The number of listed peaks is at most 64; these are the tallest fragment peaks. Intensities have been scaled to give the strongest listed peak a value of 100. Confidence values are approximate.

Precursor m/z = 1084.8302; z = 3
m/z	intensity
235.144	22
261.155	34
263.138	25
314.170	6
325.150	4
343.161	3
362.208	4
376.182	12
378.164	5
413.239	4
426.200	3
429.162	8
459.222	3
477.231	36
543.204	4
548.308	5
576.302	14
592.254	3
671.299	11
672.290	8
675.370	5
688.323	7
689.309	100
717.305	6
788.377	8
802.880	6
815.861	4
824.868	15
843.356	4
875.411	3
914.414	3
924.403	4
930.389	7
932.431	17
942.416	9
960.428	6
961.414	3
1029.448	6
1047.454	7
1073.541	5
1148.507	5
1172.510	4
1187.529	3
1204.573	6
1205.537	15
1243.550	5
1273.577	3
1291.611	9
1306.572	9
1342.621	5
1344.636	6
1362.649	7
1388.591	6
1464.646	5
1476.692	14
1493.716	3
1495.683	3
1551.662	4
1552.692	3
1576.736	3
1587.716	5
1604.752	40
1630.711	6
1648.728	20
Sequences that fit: not identified
Precursor neutral mass: 3251.469 Da

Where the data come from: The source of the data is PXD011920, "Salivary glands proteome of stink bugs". The sample: material: salivary glands (mature females); extract: soluble protein, trypsin digest. Digestion: trypsin. Mass spectrometer used: Q Exactive Plus.